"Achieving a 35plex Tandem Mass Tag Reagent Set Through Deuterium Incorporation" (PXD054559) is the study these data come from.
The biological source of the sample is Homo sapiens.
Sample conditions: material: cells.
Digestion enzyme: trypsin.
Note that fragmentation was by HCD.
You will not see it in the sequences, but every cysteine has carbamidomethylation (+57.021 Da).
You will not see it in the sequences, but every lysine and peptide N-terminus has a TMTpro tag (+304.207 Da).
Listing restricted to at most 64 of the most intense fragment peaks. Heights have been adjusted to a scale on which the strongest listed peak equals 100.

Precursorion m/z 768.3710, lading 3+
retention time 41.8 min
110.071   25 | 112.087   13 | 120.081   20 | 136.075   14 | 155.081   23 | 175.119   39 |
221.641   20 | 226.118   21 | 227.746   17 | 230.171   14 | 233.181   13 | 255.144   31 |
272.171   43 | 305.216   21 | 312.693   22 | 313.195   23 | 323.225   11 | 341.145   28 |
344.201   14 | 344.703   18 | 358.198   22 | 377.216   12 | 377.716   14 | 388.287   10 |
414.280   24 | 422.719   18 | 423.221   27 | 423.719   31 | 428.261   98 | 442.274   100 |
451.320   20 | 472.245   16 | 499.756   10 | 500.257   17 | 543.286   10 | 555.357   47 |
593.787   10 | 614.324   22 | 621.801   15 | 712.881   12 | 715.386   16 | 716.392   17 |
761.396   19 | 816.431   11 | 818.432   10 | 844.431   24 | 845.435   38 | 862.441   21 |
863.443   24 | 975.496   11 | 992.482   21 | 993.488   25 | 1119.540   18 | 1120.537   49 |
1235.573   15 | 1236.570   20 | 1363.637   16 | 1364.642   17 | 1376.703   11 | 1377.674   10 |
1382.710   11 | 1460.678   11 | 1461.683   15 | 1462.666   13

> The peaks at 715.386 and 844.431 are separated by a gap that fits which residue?
A difference of 129.045 is observed; it matches glutamate (E), residue mass 129.043.

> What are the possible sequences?
HLCEPGADGAETFADGVPR - near certain, 99%

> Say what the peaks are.
110.07 → imm H
112.09 → imm R-NH3
120.08 → imm F
155.08 → int PG
175.12 → y1
221.64 → b1 2+
226.12 → int PGA
255.14 → y2-NH3
272.17 → y2
305.22 → whole tag
341.15 → int PGAD
358.20 → b3 2+
414.28 → a1
422.72 → b4 2+
428.26 → y4
442.27 → b1
499.76 → b6 2+
543.29 → y5
555.36 → b2
614.32 → y6
715.39 → b3
761.40 → y7
816.43 → a4
844.43 → b4
862.44 → y8
1119.54 → y11

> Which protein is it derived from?
Chromodomain-helicase-DNA-binding protein 5 (CHD5, Q8TDI0), residues 1474 to 1492; the same sequence is also encoded elsewhere (other genes: 1).